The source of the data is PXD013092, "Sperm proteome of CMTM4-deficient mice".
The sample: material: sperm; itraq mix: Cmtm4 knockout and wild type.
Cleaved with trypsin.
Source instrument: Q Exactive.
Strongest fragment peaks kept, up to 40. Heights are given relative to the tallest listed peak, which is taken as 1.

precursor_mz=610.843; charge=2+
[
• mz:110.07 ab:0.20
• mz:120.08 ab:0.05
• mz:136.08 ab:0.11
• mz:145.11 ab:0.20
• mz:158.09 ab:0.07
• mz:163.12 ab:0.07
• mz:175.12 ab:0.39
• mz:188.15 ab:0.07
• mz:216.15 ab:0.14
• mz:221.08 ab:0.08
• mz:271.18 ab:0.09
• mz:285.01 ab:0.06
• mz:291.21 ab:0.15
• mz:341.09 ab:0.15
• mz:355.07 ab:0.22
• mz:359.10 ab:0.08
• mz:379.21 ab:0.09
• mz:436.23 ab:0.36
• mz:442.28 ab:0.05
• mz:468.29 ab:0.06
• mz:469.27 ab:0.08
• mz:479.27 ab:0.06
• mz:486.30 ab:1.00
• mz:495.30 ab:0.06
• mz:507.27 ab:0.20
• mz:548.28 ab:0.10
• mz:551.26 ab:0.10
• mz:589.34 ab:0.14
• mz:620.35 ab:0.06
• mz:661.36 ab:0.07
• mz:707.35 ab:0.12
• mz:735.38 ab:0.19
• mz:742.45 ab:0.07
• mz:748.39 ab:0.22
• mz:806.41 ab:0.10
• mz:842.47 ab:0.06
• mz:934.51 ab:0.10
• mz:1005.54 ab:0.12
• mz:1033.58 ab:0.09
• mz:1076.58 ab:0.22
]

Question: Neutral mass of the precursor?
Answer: 1219.671 Da [(m/z − 1.00728) × 2].

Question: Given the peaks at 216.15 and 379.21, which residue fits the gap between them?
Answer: Here the gap is 163.06, a match for tyrosine (Y) with its residue mass of 163.06.

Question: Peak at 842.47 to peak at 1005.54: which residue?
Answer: Measured gap 163.07 versus residue mass 163.06: a match to tyrosine (Y).

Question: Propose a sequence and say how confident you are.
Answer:
#1 (itraq4)-AYQIDPTLR | almost certain

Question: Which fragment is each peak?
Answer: Imm-Y (136.08), tag ion (145.11), y1-NH3 (158.09), y1 (175.12), a1 (188.15), b1 (216.15), y2-NH3 (271.18), b2 (379.21), y4-H2O (468.29), y4-NH3 (469.27), a3 (479.27), y4 (486.30), b3 (507.27), b4 (620.35), b5 (735.38), y7 (842.47), y8 (1005.54)